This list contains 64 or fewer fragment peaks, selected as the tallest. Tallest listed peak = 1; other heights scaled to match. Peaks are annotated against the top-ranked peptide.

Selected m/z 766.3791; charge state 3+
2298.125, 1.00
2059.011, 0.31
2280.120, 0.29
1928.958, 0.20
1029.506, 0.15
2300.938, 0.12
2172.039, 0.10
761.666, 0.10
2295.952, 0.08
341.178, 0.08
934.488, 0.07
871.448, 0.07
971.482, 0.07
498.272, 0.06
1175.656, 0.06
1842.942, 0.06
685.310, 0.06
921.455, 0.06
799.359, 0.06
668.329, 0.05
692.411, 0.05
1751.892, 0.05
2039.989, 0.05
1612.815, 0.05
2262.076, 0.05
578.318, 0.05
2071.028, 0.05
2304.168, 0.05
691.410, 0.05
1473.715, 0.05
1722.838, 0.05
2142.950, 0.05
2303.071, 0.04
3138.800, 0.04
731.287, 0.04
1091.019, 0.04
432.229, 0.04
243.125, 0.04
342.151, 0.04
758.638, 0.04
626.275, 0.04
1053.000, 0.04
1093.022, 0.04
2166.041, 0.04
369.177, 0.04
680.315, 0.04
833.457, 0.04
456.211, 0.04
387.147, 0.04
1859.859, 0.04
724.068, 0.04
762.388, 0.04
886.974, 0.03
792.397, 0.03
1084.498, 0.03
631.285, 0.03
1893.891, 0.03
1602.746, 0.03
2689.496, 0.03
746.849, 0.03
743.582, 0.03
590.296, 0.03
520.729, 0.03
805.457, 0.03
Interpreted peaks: y5 = 578.318, y6 +I = 691.410, y7 +N = 805.457, y8 +E = 934.488, y10 +QL = 1175.656, y13 +NWH = 1612.815, y15^2 +TQ = 921.455, y16 +S = 1928.958, y17^2 +E = 1029.506, y18 +N = 2172.039, b3 +[+26.0157]-VNE = 369.177, b4 +S = 456.211, b6 +TQ = 685.310, b7 +N = 799.359, b12^2 = 746.849, y14-H2O = 1722.838, y17-H2O = 2039.989, a3 = 341.178
First choice: [+26.0157]-VNESTQNWHQLENIGNFIK
Estimated confidence: 0.85
Close rivals: none in contention
Monoisotopic mass: 2296.1236 Da; Precursor error: -3.6 ppm; Explained intensity: 25%; Source protein: Calponin-1 (Cnn1, Q08091); Protein's organism: Mus musculus; Precursor neutral mass: 2296.115 Da; Order not fixed by the main ion series: T5-Q6, W8-H9, Q10-L11, G15-K19

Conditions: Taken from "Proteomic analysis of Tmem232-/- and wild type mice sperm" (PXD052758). Sample source (organism): Mus musculus. Proteins were cut into peptides with trypsin. Instrument | timsTOF Pro. These are deconvoluted peaks, so an ion of higher charge, the precursor included, can appear at its 1+ m/z.